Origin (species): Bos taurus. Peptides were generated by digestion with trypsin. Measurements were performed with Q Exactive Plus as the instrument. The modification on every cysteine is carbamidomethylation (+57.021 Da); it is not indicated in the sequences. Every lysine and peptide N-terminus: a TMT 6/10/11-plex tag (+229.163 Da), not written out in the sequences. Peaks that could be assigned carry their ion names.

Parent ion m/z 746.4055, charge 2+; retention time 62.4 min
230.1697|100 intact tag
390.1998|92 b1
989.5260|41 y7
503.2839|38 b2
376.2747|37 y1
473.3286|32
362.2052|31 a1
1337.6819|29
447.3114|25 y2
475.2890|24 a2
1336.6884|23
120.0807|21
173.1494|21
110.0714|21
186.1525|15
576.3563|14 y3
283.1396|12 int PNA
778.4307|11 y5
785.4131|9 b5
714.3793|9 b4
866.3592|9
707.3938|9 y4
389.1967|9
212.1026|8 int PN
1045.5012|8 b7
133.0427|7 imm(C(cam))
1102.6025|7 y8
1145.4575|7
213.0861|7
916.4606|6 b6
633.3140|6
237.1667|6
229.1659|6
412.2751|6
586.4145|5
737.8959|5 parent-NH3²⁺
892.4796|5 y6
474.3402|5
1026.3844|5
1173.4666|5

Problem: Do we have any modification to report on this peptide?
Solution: Negative.

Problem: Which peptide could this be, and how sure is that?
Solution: CLPNAMEAK
P(correct): 99%

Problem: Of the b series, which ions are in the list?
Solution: b1, b2, b4, b5, b6 and b7.